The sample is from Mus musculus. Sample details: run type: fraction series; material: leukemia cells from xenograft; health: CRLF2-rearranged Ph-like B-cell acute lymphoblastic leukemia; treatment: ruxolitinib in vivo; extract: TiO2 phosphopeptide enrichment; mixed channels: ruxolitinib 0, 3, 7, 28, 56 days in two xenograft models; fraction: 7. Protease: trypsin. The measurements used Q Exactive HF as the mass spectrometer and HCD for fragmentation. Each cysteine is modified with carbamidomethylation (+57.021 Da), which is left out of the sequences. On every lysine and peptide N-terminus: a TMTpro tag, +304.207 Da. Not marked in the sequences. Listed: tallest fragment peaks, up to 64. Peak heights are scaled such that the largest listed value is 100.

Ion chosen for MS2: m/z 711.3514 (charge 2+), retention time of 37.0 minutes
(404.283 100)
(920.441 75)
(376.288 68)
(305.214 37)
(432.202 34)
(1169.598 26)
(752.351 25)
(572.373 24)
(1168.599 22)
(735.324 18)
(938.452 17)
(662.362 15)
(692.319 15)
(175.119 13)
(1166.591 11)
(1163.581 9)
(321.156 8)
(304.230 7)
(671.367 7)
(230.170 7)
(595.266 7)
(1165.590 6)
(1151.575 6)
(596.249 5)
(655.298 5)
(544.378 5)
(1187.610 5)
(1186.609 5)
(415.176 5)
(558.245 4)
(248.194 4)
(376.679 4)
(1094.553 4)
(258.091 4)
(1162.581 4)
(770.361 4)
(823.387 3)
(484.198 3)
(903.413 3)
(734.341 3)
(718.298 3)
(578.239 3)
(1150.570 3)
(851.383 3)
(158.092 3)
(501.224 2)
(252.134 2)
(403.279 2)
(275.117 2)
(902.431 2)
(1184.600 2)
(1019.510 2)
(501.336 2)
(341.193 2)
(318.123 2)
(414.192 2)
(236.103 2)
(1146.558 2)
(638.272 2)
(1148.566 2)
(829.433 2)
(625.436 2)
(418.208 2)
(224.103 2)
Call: VPAPPGS(+79.97)PCR
Assignment confidence: almost certain, 99%
PTMs: phosphorylation on S7; Formula: C52[13C]7H98N15[15N]2O19PS; Cleavages seen: 5 of 9; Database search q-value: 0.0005; Organism: Mus musculus; Precursor neutral mass: 1420.688 Da; Residues the ladder does not order: P4-S7, P8-C9
Ion assignments: 158.092: y1-NH3, 175.119: y1, 252.134: int(PPG), 258.091: int(PC), 305.214: cleaved tag, 318.123: y2-NH3, 376.288: a1, 376.679: y7-H3PO4 2+, 404.283: b1, 414.192: y3-H2O, 415.176: y3-NH3, 432.202: y3, 501.224: y4-H3PO4, 501.336: b2, 544.378: a3, 558.245: y5-H3PO4, 572.373: b3, 655.298: y6-H3PO4, 662.362: prec-H3PO4 2+, 752.351: y7-H3PO4, 823.387: y8-H3PO4, 920.441: y9-H3PO4